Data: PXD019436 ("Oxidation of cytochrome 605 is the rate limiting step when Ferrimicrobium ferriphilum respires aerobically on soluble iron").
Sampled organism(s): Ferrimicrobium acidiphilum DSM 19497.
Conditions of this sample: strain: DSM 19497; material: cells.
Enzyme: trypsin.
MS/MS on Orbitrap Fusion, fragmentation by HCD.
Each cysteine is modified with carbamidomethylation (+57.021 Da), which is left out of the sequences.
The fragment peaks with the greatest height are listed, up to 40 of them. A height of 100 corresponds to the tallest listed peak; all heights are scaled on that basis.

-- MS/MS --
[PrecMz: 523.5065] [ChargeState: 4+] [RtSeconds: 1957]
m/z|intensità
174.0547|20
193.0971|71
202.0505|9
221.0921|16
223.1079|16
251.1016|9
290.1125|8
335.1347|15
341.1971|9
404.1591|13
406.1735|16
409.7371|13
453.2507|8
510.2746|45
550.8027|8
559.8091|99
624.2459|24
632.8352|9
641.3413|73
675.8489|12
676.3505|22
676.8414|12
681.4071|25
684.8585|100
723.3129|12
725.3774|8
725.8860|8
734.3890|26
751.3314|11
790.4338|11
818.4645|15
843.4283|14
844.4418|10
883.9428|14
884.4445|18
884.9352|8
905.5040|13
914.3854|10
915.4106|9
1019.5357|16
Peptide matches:
  GYNAW(+31.99)VSYVNSHGGLLGHK - 90%
Molecular formula: C94H135N27O28; Cleavages seen: 12 of 18; Taxon: Ferrimicrobium acidiphilum; Order not fixed by the main ion series: G1-Y2, G13-L16, G17-K19
Peak labels: 193.0971 [a2+], 221.0921 [b2+], 223.1079 [internal SY-CO], 251.1016 [internal SY], 290.1125 [internal AW(+31.99)], 335.1347 [b3+], 341.1971 [y3+], 404.1591 [internal NAW(+31.99)], 406.1735 [b4+], 409.7371 [y8++], 453.2507 [y9++], 510.2746 [y10++], 550.8027 [y11-H2O++], 559.8091 [y11++], 624.2459 [b5+], 632.8352 [y12-NH3++], 641.3413 [y12++], 675.8489 [y13-H2O++], 676.3505 [y13-NH3++], 681.4071 [y7+], 684.8585 [y13++], 723.3129 [b6+], 725.3774 [y14-H2O++], 725.8860 [y14-NH3++], 734.3890 [y14++], 818.4645 [y8+], 843.4283 [y15++], 905.5040 [y9+], 1019.5357 [y10+]